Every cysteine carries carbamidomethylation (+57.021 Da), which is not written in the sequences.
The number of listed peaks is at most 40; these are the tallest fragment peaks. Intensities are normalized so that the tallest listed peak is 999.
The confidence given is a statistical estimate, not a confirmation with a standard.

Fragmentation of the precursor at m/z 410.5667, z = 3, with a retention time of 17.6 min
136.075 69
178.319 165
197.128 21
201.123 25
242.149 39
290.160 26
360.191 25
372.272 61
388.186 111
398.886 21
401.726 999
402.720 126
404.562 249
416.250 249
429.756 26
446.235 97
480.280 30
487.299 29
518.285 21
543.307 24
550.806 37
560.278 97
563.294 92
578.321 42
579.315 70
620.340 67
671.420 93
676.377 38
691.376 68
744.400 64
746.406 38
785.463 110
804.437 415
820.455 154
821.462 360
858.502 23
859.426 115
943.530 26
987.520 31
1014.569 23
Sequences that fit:
1. QAATGNAIDKLK	99%
PTMs: none; Error: +0.6 ppm; Bonds covered: 10 of 11; Observed mass: 1228.678 Da; Residues whose order the peaks leave open: A7-I8
Fragment ions:
| m/z | ion |
|---|---|
| 372.27 | z3 |
| 404.56 | prec-H2O+++ |
| 429.76 | y8++ |
| 446.24 | c5 |
| 480.28 | y9++ |
| 487.30 | z4 |
| 543.31 | z11++ |
| 550.81 | c11++ |
| 560.28 | c6 |
| 671.42 | z6 |
| 744.40 | c8 |
| 785.46 | z7 |
| 858.50 | y8 |
| 859.43 | c9 |
| 943.53 | z9 |
| 987.52 | c10 |
| 1014.57 | z10 |

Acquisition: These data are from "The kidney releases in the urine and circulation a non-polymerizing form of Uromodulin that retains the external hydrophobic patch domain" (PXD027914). Sample details: organism: Homo sapiens; method: Orbitrap Fusion Lumos, trypsin digest, EThcD. Protein cleavage by trypsin. Acquired with EThcD fragmentation.